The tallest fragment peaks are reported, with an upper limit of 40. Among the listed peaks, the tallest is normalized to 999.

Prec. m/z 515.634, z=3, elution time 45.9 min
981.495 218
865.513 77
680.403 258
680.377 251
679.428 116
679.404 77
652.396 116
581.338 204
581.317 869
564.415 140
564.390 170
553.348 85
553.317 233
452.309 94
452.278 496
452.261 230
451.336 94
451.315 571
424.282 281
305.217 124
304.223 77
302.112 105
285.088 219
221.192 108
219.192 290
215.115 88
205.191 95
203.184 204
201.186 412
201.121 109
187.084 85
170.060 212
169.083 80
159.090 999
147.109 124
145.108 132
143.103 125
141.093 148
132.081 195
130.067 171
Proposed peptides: {"[iTRAQ8plex]-FEVWDIK[iTRAQ8plex]": "99%"}
Molecular formula: C60[13C]14H113N15[15N]2O18
Explained intensity: 53%
Bond coverage: 6 of 6
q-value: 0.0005
Source protein: Fructose-1,6-bisphosphate aldolase/phosphatase (fbp, A0A097QRM4)
Residues: 171-177
Species: Thermococcus eurythermalis
Precursor neutral mass: 1543.880 Da
Residues the ladder does not order: none
Ions assigned:
- 451.315: y1
- 564.390: y2
- 679.428: y3
- 865.513: y4
- 452.278: b1
- 581.317: b2
- 680.403: b3
- 981.495: b5
- 424.282: a1
- 553.317: a2
- 652.396: a3
- 302.112: int(WD)
- 159.090: Imm-W
- 305.217: cleaved tag

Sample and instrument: Species of origin: Thermococcus eurythermalis. The sample: strain: A501; material: cells; medium: Thermococcales rich medium; time: mid-exponential phase; mixed conditions: pH 4, pH 7 (control), pH 9; genome: CP008887-CP008888. The protease here was trypsin. The spectra were recorded on TripleTOF 5600.